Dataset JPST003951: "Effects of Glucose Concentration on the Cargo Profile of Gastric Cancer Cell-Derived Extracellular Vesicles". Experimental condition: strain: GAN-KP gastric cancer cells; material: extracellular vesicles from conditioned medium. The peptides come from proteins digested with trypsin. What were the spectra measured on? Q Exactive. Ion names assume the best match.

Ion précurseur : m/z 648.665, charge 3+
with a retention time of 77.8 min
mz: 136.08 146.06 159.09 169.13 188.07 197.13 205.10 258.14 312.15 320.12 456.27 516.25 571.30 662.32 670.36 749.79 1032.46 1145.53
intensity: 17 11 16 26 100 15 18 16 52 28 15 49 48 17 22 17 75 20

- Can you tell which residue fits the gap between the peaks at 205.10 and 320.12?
  Difference 115.02, in line with aspartate (D) (residue mass 115.03).

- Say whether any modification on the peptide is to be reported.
  The answer is yes: carbamidomethylation on C7.

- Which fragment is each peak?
  159.09: immonium W | 169.13: PV-CO internal | 197.13: PV internal | 205.10: y1 | 312.15: PVD internal | 320.12: y2 | 456.27: b3 | 516.25: y4 | 571.30: b4 | 670.36: b5 | 1032.46: b8 | 1145.53: b9

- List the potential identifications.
  RLWDVSC(+57.02)DLLGLPVDW, probability 99%